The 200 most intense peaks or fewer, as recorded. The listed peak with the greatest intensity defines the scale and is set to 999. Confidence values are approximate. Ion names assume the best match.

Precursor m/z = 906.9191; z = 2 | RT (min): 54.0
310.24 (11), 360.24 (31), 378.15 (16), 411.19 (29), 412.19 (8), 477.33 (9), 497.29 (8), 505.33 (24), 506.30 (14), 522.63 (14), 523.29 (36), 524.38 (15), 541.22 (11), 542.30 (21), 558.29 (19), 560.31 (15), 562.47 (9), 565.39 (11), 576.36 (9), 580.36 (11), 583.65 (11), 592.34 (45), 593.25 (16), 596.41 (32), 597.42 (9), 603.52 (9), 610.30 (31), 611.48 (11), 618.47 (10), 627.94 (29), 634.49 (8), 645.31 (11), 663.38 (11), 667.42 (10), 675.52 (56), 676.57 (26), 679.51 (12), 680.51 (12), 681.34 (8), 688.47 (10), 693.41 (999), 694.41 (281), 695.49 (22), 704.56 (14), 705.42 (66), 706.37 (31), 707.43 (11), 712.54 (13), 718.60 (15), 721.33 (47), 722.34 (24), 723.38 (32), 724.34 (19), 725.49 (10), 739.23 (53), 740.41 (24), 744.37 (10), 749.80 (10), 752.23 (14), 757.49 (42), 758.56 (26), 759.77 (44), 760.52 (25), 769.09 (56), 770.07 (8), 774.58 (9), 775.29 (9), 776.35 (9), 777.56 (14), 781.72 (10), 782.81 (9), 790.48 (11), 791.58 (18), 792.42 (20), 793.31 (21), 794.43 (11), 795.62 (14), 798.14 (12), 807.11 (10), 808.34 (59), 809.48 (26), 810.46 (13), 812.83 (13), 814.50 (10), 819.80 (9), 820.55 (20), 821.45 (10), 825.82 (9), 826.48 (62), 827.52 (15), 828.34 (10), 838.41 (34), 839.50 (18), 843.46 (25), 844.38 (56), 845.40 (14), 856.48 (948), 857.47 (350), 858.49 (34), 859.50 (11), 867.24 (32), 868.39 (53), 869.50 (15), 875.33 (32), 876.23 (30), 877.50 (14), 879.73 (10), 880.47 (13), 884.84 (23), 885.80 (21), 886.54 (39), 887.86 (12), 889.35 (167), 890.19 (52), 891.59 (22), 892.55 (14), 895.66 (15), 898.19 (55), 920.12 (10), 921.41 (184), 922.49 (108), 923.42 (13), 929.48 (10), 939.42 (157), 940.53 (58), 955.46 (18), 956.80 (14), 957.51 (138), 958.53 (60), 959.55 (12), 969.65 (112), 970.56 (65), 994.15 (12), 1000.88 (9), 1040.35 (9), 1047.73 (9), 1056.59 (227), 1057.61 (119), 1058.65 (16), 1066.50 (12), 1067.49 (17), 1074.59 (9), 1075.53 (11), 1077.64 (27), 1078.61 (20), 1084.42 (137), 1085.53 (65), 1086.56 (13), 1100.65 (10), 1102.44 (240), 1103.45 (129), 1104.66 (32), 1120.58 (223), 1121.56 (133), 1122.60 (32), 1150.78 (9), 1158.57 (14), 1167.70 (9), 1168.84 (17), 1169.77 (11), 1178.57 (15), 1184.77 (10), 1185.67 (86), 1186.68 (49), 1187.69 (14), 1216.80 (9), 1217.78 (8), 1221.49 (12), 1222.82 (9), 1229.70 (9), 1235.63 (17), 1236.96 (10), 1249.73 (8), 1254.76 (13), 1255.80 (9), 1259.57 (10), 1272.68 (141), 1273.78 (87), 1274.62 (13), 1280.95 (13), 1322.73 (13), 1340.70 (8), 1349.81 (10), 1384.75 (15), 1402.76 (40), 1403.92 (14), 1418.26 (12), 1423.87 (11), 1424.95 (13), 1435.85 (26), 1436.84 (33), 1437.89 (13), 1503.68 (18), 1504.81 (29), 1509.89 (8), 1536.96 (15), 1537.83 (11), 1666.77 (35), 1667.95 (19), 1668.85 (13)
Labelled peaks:
| m/z | ion |
|---|---|
| 411.19 | y3 +TYK |
| 596.41 | y5 +GQ |
| 693.41 | y6 +P |
| 856.48 | y7 +Y |
| 969.65 | y8 +I |
| 1056.59 | y9 +S |
| 1185.67 | y10 +E |
| 1272.68 | y11 +S |
| 1435.85 | y12 +Y |
| 769.09 | y13++ +T |
| 757.49 | b6 |
| 844.38 | b7 +S |
| 957.51 | b8 +I |
| 1120.58 | b9 +Y |
| 1402.76 | b12 +PGQ |
| 1666.77 | b14 +TY |
| 838.41 | y7-H2O |
| 360.24 | b3-H2O |
| 523.29 | b4-H2O |
| 610.30 | b5-H2O |
| 826.48 | b7-H2O |
| 939.42 | b8-H2O |
| 1102.44 | b9-H2O |
| 412.19 | y3 isotope |
| 524.38 | b4-H2O isotope |
| 597.42 | y5 isotope |
| 611.48 | b5-H2O isotope |
| 694.41 | y6 isotope |
| 758.56 | b6 isotope |
| 827.52 | b7-H2O isotope |
| 845.40 | b7 isotope |
| 857.47 | y7 isotope |
| 940.53 | b8-H2O isotope |
| 958.53 | b8 isotope |
| 970.56 | y8 isotope |
| 1057.61 | y9 isotope |
| 1103.45 | b9-H2O isotope |
| 1121.56 | b9 isotope |
| 1186.68 | y10 isotope |
| 1273.78 | y11 isotope |
| 1403.92 | b12 isotope |
| 1667.95 | b14 isotope |
Candidate: EFTYSESIYPGQTYK
Match confidence: 0.99
PTMs: none; Formula: C84H117N17O28; Theoretical neutral mass: 1811.8254 Da; Cleavages seen: 11 of 14; Source protein: Sulfatase (CD630_02120, Q18CV3); Measured neutral mass: 1811.824 Da; Order not shown by the fragments: E1-F2, G11-Q12, T13-Y14

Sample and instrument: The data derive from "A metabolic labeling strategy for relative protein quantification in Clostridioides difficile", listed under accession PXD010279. The sample comes from Clostridioides difficile 630. Conditions of this sample: strain: 630Δerm; material: cells; extract: cytosolic protein fraction; medium: brain heart infusion (BHI) complex medium; time: late exponential phase; internal standard: 15N-labelled cells grown on 15N-CDCM. The protease here was trypsin. MS instrument: LTQ Orbitrap Velos | fragmentation: CID. Fragments were measured at unit resolution, so match them within 0.5 m/z.